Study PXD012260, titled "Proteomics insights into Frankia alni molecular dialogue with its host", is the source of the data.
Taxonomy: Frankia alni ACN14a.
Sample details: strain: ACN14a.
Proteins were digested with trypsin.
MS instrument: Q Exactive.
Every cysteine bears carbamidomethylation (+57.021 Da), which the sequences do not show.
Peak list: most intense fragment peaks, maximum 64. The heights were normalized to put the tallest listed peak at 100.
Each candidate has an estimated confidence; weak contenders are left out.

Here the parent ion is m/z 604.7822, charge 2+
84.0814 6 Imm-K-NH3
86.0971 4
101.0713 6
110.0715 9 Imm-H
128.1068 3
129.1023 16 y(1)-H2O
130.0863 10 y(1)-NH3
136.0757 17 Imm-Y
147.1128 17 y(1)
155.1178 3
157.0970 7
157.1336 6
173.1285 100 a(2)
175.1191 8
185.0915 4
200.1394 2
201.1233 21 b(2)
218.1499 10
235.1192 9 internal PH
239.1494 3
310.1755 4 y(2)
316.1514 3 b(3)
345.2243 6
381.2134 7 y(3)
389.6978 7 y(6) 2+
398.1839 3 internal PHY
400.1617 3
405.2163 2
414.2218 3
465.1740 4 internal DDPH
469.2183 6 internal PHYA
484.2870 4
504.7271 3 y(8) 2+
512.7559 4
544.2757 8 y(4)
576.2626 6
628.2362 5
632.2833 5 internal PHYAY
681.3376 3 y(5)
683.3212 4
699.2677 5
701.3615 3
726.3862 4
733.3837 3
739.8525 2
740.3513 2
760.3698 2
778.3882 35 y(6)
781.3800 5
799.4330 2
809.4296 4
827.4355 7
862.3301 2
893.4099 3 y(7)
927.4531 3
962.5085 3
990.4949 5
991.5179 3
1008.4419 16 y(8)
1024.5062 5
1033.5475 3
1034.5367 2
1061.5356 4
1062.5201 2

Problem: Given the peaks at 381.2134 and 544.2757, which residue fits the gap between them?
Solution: Observed difference: 163.0623. Matching residue: tyrosine (Y). Residue mass: 163.0633.

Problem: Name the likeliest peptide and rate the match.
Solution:
  TVDDPHYAYK [0.99]
Probable second peptide in the scan: VRLDGGQTYAK, charge 2, m/z 604.32; its peaks: y(2) at 218.1499, b(4) at 484.2870, b(7) at 726.3862, b(8) at 827.4355, b(9) at 990.4949, b(10) at 1061.5356